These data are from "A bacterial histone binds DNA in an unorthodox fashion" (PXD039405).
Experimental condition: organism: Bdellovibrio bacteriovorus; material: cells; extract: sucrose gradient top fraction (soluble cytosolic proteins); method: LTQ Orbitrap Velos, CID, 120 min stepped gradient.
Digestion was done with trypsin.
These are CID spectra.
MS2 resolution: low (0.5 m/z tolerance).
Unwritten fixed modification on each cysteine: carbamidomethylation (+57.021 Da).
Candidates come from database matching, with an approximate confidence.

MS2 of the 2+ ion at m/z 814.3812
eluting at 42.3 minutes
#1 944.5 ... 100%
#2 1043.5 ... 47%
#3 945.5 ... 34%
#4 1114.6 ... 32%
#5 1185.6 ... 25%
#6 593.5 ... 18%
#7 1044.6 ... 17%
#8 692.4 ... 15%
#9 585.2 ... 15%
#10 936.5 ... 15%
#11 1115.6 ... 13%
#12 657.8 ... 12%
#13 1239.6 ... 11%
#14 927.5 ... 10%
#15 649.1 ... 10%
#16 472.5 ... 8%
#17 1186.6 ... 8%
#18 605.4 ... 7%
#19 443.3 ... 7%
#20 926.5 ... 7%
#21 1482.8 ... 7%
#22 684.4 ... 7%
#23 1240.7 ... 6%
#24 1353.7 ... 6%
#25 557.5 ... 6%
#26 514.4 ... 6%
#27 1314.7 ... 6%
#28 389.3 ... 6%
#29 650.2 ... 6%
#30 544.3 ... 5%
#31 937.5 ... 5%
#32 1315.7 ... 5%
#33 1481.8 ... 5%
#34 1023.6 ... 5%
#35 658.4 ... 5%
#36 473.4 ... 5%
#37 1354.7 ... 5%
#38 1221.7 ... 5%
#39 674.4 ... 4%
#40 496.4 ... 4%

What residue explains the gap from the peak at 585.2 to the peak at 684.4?
The match is valine (V): gap 99.2, residue mass 99.1.

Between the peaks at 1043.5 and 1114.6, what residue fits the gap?
The gap equals 71.1 and corresponds to alanine (A), which has a residue mass of 71.0.

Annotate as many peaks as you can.
389.3 is y(3)+ +NQK | 605.4 is y(5)+ +SE | 692.4 is y(6)+ +S | 944.5 is y(8)+ +HD | 472.5 is y(8)++ | 1043.5 is y(9)+ +V | 1114.6 is y(10)+ +A | 1185.6 is y(11)+ +A | 593.5 is y(11)++ | 1314.7 is y(12)+ +E | 657.8 is y(12)++ | 443.3 is b(4)+ | 514.4 is b(5)+ +A | 585.2 is b(6)+ +A | 684.4 is b(7)+ +V | 936.5 is b(9)+ +HD | 1023.6 is b(10)+ +S | 1239.6 is b(12)+ +SE | 1353.7 is b(13)+ +N | 1481.8 is b(14)+ +Q | 674.4 is y(6)-H2O+ | 926.5 is y(8)-H2O+ | 927.5 is y(8)-NH3+ | 649.1 is y(12)-H2O++ | 496.4 is b(5)-H2O+ | 1221.7 is b(12)-H2O+ | 557.5 is a(6)+ | 937.5 is b(9)+ isotope | 945.5 is y(8)+ isotope | 1044.6 is y(9)+ isotope | 1115.6 is y(10)+ isotope | 1186.6 is y(11)+ isotope | 1240.7 is b(12)+ isotope | 1315.7 is y(12)+ isotope | 1354.7 is b(13)+ isotope

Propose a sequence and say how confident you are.
AEIEAAVHDSSENQK
Confidence in the match: near certain
Runners-up: none

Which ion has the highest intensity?
The annotation at m/z 944.5 is y(8)+, which stands for the last 8 residues (HDSSENQK), charge 1+.

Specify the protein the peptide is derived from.
UDP-N-acetylglucosamine--N-acetylmuramyl-(pentapeptide) pyrophosphoryl-undecaprenol N-acetylglucosamine transferase (murG, Q6MIG1, Bdellovibrio bacteriovorus), residues 170 to 184.

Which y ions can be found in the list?
y3, y5, y6, y8, y9, y10, y11 and y12.